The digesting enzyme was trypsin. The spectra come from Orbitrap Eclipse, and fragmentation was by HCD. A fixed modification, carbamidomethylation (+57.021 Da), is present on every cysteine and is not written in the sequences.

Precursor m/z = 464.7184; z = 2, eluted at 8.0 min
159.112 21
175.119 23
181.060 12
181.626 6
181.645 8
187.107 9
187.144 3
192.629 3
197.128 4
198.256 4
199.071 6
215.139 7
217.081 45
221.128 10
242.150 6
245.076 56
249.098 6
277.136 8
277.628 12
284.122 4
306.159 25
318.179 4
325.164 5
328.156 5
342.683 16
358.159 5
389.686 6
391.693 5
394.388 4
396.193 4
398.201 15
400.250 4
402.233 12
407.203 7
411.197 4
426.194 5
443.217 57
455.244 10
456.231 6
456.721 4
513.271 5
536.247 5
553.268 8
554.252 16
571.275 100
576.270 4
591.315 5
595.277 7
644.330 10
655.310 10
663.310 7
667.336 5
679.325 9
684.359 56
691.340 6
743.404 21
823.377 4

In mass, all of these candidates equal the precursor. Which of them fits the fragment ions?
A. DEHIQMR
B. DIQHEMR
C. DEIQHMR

C, which is DEIQHMR.

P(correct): 99%
Peak labels: y1 175.12, a2 217.08, internal IQ 242.15, b2 245.08, y4-NH3++ 277.63, y2 306.16, y5++ 342.68, b3 358.16, y6-H2O++ 398.20, y6++ 407.20, y3-NH3 426.19, y3 443.22, y4-H2O 553.27, y4-NH3 554.25, y4 571.28, y5-NH3 667.34, y5 684.36